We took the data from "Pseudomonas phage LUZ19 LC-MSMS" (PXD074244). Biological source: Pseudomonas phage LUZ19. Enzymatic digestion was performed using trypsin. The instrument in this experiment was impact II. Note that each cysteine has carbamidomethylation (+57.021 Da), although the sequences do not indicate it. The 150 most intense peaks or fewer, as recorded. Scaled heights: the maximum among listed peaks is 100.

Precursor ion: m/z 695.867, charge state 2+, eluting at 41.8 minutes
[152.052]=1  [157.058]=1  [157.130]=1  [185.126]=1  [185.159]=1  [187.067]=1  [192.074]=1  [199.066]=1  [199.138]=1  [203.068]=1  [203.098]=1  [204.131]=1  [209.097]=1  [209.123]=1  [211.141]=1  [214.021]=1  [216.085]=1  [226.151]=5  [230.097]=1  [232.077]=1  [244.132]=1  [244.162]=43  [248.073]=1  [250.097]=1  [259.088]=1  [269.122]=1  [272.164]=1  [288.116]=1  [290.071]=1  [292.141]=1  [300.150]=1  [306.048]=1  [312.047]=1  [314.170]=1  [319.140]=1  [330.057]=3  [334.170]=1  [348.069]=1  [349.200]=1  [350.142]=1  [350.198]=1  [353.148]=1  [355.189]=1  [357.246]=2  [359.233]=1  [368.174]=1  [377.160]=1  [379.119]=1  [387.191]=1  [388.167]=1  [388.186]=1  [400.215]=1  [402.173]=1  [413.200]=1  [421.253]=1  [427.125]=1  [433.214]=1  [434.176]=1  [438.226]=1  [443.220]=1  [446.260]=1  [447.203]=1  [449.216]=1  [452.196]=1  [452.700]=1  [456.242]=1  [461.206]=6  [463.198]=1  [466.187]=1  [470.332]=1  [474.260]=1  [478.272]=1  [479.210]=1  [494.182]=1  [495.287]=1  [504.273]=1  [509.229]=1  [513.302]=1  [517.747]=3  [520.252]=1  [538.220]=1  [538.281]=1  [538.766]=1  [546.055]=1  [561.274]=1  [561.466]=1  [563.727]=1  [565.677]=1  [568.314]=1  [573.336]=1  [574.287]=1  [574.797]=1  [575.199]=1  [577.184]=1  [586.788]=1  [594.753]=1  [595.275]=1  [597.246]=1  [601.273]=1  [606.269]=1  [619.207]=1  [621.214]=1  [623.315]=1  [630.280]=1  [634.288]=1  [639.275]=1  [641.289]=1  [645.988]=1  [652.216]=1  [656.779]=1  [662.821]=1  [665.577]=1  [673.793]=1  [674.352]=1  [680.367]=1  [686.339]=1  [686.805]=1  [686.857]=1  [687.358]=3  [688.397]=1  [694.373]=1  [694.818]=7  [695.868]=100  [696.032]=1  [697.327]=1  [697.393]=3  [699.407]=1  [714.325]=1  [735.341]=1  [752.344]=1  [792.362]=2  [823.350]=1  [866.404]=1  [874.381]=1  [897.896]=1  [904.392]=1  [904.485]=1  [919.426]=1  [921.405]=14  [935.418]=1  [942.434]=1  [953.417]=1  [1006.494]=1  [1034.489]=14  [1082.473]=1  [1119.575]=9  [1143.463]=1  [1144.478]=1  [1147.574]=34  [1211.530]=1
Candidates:
#1 RFESNTGELIPK - high, 99%
PTMs: none
Formula: C61H99N17O20
Monoisotopic mass: 1389.7252 Da
Share of listed intensity explained: 74%
Cleavages seen: 8 of 11
Protein: Tail fibre protein (gp40, A9J7D0)
Precursor neutral mass: 1389.719 Da
Assigned peaks:
244.162: y2 +PK
357.246: y3 +I
470.332: y4 +L
433.214: b3 +RFE
520.252: b4 +S
634.288: b5 +N
735.341: b6 +T
368.174: b6++
792.362: b7 +G
921.405: b8 +E
461.206: b8++
1034.489: b9 +L
517.747: b9++
1147.574: b10 +I
574.287: b10++
388.167: b7-NH3++
452.196: b8-H2O++
509.229: b9-NH3++
1006.494: a9
1119.575: a10
686.857: precursor-H2O++
687.358: precursor-NH3++
695.868: precursor++
288.116: int. TGE